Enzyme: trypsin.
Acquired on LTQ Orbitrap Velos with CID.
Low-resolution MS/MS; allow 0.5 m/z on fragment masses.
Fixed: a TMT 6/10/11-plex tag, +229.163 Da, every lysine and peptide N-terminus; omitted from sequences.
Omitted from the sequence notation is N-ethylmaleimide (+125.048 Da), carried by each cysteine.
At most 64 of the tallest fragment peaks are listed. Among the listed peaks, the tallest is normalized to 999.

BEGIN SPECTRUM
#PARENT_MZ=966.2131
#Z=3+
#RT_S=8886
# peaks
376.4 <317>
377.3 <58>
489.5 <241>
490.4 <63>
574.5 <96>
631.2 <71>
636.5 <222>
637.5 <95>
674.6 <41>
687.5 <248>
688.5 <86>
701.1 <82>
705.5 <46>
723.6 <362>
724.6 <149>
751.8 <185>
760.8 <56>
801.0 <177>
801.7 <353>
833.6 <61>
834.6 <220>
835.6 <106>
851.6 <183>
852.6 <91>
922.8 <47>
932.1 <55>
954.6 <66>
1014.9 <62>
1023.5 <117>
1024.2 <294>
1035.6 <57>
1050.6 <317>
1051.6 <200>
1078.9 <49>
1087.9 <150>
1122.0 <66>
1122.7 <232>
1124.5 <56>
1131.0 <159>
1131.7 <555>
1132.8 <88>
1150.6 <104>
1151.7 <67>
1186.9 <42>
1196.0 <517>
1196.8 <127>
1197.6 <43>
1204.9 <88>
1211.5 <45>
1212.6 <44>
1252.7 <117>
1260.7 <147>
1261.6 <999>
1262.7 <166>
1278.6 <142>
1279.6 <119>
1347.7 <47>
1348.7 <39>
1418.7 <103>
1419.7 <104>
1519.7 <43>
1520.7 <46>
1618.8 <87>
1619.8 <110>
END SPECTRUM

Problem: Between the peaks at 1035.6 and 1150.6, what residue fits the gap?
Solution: Between the peaks lies a gap of 115.0, matching aspartate (D), for which the residue mass is 115.0.

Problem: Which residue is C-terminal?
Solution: Lysine (K).

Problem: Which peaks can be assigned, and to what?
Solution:
376.4,y1+
489.5,y2+
636.5,y3+
723.6,y4+
851.6,y5+
1035.6,y7+
1150.6,y8+
574.5,b4+
687.5,b5+
834.6,b6+
1050.6,b8+
1260.7,b10+
1347.7,b11+
674.6,b11++
760.8,b13++
1087.9,b19++
1131.0,b20++
1204.9,b21++
1261.6,b22++
705.5,y4-H2O+
833.6,y5-H2O+
701.1,b12-H2O++
751.8,b13-H2O++
801.0,b14-H2O++
922.8,b16-H2O++
1014.9,b18-H2O++
1196.0,b21-H2O++
377.3,y1+ isotope
490.4,y2+ isotope
637.5,y3+ isotope
688.5,b5+ isotope
724.6,y4+ isotope
835.6,b6+ isotope
852.6,y5+ isotope
1051.6,b8+ isotope
1151.7,y8+ isotope
1348.7,b11+ isotope

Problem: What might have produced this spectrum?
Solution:
1) TATALFESPLSATVQDALQSFLK (99%)

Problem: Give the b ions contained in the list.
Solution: b4, b5, b6, b8, b10, b11, b13, b19, b20, b21 and b22.

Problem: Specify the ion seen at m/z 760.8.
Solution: What appears at m/z 760.8 is b13++, namely the first 13 residues (TATALFESPLSAT), charge 2+.

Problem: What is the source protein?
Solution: Regulator of microtubule dynamics protein 3 (Rmdn3, Q3UJU9), residues 387 to 409.

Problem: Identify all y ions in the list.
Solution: y1, y2, y3, y4, y5, y7 and y8.